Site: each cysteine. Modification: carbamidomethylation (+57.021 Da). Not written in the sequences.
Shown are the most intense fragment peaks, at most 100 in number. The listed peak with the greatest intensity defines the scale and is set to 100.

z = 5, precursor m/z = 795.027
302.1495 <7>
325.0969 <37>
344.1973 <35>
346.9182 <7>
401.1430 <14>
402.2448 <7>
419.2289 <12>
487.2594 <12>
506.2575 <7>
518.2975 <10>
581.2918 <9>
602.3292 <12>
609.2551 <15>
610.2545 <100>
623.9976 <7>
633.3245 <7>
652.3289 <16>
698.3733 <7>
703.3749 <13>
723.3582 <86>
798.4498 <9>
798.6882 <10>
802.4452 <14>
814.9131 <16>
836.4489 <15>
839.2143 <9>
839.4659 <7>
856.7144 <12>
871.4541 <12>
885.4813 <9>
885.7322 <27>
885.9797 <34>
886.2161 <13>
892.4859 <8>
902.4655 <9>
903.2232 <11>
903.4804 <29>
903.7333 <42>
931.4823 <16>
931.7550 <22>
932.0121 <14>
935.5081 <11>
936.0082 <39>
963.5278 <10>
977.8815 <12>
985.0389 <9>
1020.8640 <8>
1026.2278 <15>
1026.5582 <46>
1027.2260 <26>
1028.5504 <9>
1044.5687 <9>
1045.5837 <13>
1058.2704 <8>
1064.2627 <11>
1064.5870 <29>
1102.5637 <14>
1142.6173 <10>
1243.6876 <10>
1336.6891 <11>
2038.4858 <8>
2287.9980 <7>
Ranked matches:
  FTIADAYLFTVLRWAYAVKLNLEGLEHIAAFMQR, probability 0.90
Modified residues: none | Elemental formula: C188H284N46O47S | Calculated mass: 3970.0968 Da | Matched intensity: 28% | Backbone bonds with an ion: 11 of 33 | Neutral mass: 3970.099 Da | Stretches of unproven order: F1-L8, F9-A17, N21-L25, F31-R34
Assigned peaks:
b3-H2O 344.1973
y8(2+) 487.2594
y4 581.2918
y16(3+) 623.9976
y5 652.3289
y6 723.3582
y14(2+) 814.9131
y7 836.4489
y15(2+) 871.4541
y16(2+) 935.5081
y17(2+) 985.0389
y26(3+) 1026.2278
y26(3+) isotope 1026.5582
y9 1102.5637

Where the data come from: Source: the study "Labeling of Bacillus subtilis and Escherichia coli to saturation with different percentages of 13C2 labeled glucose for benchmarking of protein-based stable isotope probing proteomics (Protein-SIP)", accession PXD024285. Species in the dataset: Escherichia coli and Bacillus subtilis subsp. subtilis 6051-HGW. Recorded for this sample: strain: K12; material: cells; medium: M9 minimal medium with glucose; treatment: glucose-2-13C labeling; dose: 0% 13C2 glucose (natural abundance). Proteins were digested with trypsin. The measurements used Q Exactive Plus as the mass spectrometer and HCD for fragmentation.